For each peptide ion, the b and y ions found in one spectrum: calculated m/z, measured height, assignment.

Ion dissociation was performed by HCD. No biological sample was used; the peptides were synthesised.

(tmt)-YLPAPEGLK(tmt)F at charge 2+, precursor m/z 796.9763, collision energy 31
    393.234/43 b1
    460.276/5 y6^2
    495.795/1 y7^2
    506.318/76 b2
    523.344/9 y2
    544.321/3 y8^2
    600.863/6 y9^2
    603.370/3 b3
    636.428/2 y3
    674.407/18 b4
    693.450/14 y4
    714.437/21 b9^2
    822.492/2 y5
    900.503/6 b6
    919.545/44 y6
    957.524/2 b7
    990.582/8 y7
    1070.608/4 b8
    1087.635/100 y8
    1200.719/18 y9

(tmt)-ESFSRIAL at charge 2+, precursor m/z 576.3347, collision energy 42
    132.102/26 y1
    203.139/35 y2
    316.223/4 y3
    359.213/45 b1
    418.727/100 b5^2
    446.245/62 b2
    472.324/9 y4
    475.269/17 b6^2
    510.787/14 b7^2
    559.356/12 y5
    593.313/85 b3
    680.345/59 b4
    706.425/12 y6
    793.457/58 y7

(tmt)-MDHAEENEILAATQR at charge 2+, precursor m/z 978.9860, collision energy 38
    175.119/22 y1
    303.178/5 y2
    361.211/18 b1
    475.262/9 y4
    476.238/100 b2
    528.734/18 b7^2
    546.299/10 y5
    593.256/59 b8^2
    613.297/27 b3
    649.798/12 b9^2
    659.383/9 y6
    684.334/15 b4
    706.340/4 b10^2
    741.858/2 b11^2
    772.468/14 y7
    813.376/10 b5
    901.510/5 y8
    942.419/7 b6
    1015.553/13 y9
    1056.462/5 b7
    1144.596/10 y10
    1185.504/11 b8
    1273.638/10 y11
    1298.588/5 b9
    1344.675/11 y12
    1411.672/3 b10
    1481.734/21 y13
    1482.710/13 b11
    1596.761/3 y14